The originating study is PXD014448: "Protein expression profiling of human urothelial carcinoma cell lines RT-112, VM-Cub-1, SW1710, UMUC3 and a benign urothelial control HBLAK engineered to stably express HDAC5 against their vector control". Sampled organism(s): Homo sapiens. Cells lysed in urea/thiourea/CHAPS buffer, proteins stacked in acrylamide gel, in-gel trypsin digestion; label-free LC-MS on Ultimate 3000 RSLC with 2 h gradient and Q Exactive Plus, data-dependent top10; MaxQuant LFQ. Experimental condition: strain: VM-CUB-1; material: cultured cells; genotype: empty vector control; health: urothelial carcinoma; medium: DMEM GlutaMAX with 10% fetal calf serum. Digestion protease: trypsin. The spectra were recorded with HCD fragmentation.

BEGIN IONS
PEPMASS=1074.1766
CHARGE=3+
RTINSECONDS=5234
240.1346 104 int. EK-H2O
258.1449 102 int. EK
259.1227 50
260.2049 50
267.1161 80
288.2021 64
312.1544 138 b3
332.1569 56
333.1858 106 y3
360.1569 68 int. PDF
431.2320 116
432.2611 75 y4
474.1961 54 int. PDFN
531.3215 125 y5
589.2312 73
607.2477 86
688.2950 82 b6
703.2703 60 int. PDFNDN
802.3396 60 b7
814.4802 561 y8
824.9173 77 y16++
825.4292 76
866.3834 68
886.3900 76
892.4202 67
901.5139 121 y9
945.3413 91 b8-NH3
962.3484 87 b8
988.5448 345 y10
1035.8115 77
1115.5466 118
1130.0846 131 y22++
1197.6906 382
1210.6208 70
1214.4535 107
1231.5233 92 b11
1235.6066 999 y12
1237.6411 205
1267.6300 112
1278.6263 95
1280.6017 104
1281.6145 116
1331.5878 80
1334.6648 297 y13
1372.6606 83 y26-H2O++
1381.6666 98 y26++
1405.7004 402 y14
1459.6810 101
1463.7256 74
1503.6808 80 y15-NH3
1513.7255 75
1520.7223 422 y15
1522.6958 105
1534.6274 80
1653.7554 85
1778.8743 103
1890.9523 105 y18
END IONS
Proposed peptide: VPDFNDNC(+57.02)PTAVLEKDAVC(+57.02)SSSPSVVVSAR (secure, 99%)
Chemical formula: C135H218N38O49S2
Mass error: -3.0 ppm
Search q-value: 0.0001
Protein match: Desmoglein-3 (DSG3, P32926)
Species: Homo sapiens
Neutral mass: 3219.508 Da
Residues whose order the peaks leave open: V1-D3, N5-D6, P9-A11, L13-E14, C19-S20, P23-V25, S28-R30